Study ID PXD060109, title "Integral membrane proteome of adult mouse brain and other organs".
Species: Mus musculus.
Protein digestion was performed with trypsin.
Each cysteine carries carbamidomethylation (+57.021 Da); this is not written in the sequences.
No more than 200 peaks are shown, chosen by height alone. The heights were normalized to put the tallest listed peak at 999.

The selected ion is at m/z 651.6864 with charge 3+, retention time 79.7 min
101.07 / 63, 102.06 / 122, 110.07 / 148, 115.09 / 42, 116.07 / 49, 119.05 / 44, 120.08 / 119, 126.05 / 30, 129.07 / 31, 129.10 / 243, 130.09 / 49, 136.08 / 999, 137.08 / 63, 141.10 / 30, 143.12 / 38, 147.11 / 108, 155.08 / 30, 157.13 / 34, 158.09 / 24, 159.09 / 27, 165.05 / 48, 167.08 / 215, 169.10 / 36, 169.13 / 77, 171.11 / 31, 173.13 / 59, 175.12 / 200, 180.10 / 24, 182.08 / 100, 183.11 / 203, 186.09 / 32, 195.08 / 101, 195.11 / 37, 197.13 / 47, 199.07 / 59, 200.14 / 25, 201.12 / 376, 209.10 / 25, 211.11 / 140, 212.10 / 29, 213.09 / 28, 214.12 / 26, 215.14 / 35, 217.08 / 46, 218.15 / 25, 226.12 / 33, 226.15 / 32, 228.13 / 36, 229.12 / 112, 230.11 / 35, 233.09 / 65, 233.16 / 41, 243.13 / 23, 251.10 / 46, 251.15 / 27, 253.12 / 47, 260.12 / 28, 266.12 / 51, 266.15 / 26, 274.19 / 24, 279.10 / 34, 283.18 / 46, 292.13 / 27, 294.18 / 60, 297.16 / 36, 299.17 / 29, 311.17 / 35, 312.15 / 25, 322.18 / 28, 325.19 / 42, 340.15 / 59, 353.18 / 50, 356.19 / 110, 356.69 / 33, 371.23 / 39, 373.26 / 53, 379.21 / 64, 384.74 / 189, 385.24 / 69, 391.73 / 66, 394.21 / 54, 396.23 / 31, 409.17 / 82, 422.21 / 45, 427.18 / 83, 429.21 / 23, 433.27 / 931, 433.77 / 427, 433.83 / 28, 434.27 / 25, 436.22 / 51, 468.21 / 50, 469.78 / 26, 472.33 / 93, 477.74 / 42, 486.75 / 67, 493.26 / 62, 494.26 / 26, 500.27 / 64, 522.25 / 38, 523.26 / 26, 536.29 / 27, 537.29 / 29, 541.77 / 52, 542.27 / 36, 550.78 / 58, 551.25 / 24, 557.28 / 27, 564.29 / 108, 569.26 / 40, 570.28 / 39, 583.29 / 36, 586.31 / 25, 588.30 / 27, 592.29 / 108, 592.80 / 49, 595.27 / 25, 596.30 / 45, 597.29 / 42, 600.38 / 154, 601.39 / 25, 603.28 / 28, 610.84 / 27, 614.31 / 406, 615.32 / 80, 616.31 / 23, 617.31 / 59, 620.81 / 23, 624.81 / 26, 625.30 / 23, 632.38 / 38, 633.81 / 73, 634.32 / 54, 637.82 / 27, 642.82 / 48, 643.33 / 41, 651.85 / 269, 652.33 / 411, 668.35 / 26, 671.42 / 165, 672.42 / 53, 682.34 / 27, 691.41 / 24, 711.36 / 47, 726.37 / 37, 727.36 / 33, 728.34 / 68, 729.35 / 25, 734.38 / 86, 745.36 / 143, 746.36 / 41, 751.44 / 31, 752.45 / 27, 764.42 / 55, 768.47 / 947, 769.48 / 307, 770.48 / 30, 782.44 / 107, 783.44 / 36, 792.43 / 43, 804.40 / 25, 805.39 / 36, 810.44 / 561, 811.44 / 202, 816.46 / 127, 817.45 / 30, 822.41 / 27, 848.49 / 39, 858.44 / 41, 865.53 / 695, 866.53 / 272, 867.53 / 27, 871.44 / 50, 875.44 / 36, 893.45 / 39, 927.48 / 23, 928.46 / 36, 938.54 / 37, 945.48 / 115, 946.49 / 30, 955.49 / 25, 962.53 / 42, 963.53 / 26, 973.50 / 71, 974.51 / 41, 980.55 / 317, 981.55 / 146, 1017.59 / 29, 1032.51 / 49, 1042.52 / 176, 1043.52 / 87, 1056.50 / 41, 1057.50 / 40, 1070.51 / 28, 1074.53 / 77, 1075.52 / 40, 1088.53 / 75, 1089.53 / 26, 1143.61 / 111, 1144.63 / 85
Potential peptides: {"KLEEGGPVYS[Formyl]PPAQVVVR": "90%"}
Chemical formula: C88H141N23O27
Precursor mass error: +0.3 ppm
Intensity explained: 56%
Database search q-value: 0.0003
Observed mass: 1952.037 Da
Residues whose order the peaks leave open: K1-E3
Explained peaks: {"175.12": "y1", "274.19": "y2", "373.26": "y3", "472.33": "y4", "600.38": "y5", "671.42": "y6", "768.47": "y7", "384.74": "y7++", "865.53": "y8", "433.27": "y8++", "980.55": "y9", "1143.61": "y10", "371.23": "b3", "500.27": "b4", "614.31": "b6", "711.36": "b7", "356.19": "b7++", "810.44": "b8", "973.50": "b9", "1088.53": "b10", "158.09": "y1-NH3", "751.44": "y7-NH3", "848.49": "y8-NH3", "596.30": "b6-H2O", "597.29": "b6-NH3", "792.43": "b8-H2O", "955.49": "b9-H2O", "1070.51": "b10-H2O", "782.44": "a8", "141.10": "int(PA-CO)", "155.08": "int(GP)", "169.10": "int(PA)", "169.13": "int(PV-CO)", "195.08": "int(S[Formyl]P-H2O)", "195.11": "int(PP)", "197.13": "int(PV)", "200.14": "int(QV-CO)", "212.10": "int(GGP)", "213.09": "int(S[Formyl]P)", "215.14": "int(LE-CO)", "228.13": "int(QV)", "243.13": "int(LE)", "251.10": "int(YS[Formyl]-CO)", "266.15": "int(PPA)", "279.10": "int(YS[Formyl])", "297.16": "int(PAQ)", "299.17": "int(AQV)", "311.17": "int(GGPV)", "394.21": "int(PPAQ)", "396.23": "int(PAQV)", "101.07": "Imm-Q", "102.06": "Imm-E", "136.08": "Imm-Y", "137.08": "Imm-Y 13C", "356.69": "b7++ 13C", "385.24": "y7++ 13C", "433.77": "y8++ 13C", "434.27": "y8++ 13C2", "601.39": "y5 13C", "615.32": "b6 13C", "672.42": "y6 13C", "752.45": "y7-NH3 13C", "769.48": "y7 13C", "770.48": "y7 13C2", "783.44": "a8 13C", "811.44": "b8 13C", "866.53": "y8 13C", "867.53": "y8 13C2", "974.51": "b9 13C", "981.55": "y9 13C", "1089.53": "b10 13C", "1144.63": "y10 13C"}